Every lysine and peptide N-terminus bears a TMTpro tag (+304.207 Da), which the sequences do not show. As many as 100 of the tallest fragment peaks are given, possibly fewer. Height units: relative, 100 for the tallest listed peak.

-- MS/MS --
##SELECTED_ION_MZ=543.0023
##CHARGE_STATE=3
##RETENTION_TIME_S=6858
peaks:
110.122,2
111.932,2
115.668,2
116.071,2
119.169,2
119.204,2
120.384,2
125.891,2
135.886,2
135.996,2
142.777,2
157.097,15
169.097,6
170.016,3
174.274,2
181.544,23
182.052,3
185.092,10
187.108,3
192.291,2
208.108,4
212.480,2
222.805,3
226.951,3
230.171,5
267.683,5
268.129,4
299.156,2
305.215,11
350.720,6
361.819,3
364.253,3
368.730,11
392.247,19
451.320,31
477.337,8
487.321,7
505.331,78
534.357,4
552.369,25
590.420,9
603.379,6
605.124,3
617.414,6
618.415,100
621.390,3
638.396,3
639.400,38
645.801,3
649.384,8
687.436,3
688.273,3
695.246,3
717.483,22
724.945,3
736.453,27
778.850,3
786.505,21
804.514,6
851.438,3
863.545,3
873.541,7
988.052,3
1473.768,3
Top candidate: SLLVSSPSTK [confident]
PTMs: only the fixed ones
Calculated monoisotopic mass: 1625.9849 Da
Error: +0.1 ppm
Explained intensity: 76%
Backbone bonds with an ion: 9 of 9
Protein match: Rho GTPase-activating protein 32 (Arhgap32, Q811P8)
Residues: 587-596
Organism: Mus musculus
Residues whose order the peaks leave open: none
Matched peaks: 451.320 -> y1, 552.369 -> y2, 639.400 -> y3, 736.453 -> y4, 368.730 -> y4(2+), 392.247 -> b1, 505.331 -> b2, 618.415 -> b3, 717.483 -> b4, 804.514 -> b5, 534.357 -> y2-18, 267.683 -> y2-18(2+), 621.390 -> y3-18, 487.321 -> b2-18, 786.505 -> b5-18, 873.541 -> b6-18, 364.253 -> a1, 477.337 -> a2, 590.420 -> a3, 157.097 -> SP-28 internal, 169.097 -> VS-18 internal, 185.092 -> SP internal, 187.108 -> VS internal, 305.215 -> whole tag

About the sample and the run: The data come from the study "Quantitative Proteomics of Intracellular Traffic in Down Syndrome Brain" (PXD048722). The sample comes from Mus musculus. Sample details: strain: Ts65Dn x B6C3F1 offspring; material: cerebral cortex synaptic fraction; extract: Triton-insoluble synaptic fraction. The digestion used trypsin. Measured on Orbitrap Fusion.